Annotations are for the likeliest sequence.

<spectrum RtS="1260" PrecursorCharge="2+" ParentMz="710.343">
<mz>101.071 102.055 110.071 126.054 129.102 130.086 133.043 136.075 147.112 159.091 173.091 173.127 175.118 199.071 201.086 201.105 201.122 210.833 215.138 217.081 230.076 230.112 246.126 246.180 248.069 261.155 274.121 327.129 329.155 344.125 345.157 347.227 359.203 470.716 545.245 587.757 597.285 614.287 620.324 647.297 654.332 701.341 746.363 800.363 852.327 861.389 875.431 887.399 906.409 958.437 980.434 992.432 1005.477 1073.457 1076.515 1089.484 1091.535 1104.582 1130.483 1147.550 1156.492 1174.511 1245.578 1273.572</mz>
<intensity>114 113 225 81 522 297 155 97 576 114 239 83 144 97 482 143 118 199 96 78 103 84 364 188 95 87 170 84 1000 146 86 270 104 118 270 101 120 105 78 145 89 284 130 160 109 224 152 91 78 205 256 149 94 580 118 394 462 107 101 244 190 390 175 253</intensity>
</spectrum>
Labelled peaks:
147.112 → y1 +K
246.180 → y2 +V
347.227 → y3 +T
620.324 → y6 +SAD
1091.535 → y10
329.155 → b3 +RGD
614.287 → b6 +PST
800.363 → b7 +W
887.399 → b8 +S
958.437 → b9 +A
1073.457 → b10 +D
1174.511 → b11 +T
587.757 → b11 2+
1273.572 → b12 +V
129.102 → y1-H2O
130.086 → y1-NH3
1245.578 → y12-H2O
470.716 → b9-H2O 2+
1156.492 → b11-H2O
701.341 → parent-H2O 2+
173.127 → internal TV-CO
199.071 → internal DT-H2O
201.122 → internal TV
217.081 → internal DT
345.157 → internal WSA
159.091 → imm(W)
Best hit: RGDPSTWSADTVK [99%]
Modifications: none | Calculated monoisotopic mass: 1418.6790 Da | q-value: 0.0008 | Protein match: Uncharacterized protein LOC116305227 (LOC116305227, A0A6P8IVF0) | Neutral mass: 1418.671 Da | Order taken from the database: R1-D3, P4-T6

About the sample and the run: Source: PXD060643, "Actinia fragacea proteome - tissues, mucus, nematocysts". The analysed material came from Actinia fragacea. The digestion used trypsin. The instrument was Q Exactive HF.